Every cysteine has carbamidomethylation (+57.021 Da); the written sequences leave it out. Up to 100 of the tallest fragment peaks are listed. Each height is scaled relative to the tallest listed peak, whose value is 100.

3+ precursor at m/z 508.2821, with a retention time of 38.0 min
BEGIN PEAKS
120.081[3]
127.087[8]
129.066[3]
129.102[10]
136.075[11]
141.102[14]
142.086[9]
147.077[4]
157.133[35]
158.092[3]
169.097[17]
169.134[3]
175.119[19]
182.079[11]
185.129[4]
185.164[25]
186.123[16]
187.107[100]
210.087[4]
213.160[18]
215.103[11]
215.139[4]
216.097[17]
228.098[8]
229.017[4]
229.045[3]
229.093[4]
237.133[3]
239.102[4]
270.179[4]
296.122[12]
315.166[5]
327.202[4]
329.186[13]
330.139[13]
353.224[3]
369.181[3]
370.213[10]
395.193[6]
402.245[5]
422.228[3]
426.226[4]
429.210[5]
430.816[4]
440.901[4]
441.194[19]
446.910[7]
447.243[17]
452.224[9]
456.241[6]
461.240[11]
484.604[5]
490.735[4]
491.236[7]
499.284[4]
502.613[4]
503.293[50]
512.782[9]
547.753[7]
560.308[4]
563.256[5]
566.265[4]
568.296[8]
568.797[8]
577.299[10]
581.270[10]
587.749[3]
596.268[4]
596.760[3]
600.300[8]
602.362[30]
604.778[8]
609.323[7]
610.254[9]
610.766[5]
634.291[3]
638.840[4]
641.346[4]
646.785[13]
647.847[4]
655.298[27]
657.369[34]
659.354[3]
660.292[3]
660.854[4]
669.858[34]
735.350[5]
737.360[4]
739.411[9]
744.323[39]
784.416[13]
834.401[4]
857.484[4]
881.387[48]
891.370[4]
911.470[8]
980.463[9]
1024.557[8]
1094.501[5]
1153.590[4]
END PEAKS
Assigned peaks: 175.119 = y1, 911.470 = y8, 456.241 = y8(2+), 1024.557 = y9, 512.782 = y9(2+), 187.107 = b2, 315.166 = b3, 499.284 = b5, 158.092 = y1-17, 737.360 = y7-18, 560.308 = y10-18(2+), 169.097 = b2-18, 369.181 = b4-17, 502.613 = precursor-17(3+), 120.081 = imm F
Best match: VSQALIRSFSSTAR
Est. probability: 0.90
Not ruled out: none found
Mods: none
Elemental formula: C65H111N21O21
Theoretical neutral mass: 1521.8263 Da
Precursor error: -1.2 ppm
Cleavages seen: 5 of 13
Protein: Cytochrome c oxidase subunit 7A1, mitochondrial (COX7A1, P24310)
Position in protein: 6-19
Taxon: Homo sapiens
Order taken from the database: V1-S2, A4-L5, R7-A13
Further peaks fit a co-eluting peptide: DVTNNVHYENYR, 3+, precursor 508.57. Ions: 215.103 = b2, 452.224 = y3, 581.270 = y4, 881.387 = y6, 980.463 = y7, 1094.501 = y8

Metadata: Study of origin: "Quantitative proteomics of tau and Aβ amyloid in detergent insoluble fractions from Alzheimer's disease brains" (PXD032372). Species sampled: Homo sapiens. Conditions of this sample: material: frontal cortex; clinical group: Alzheimer's disease. Proteins were digested with trypsin. Fragmentation was carried out by HCD, with Orbitrap Eclipse as the instrument.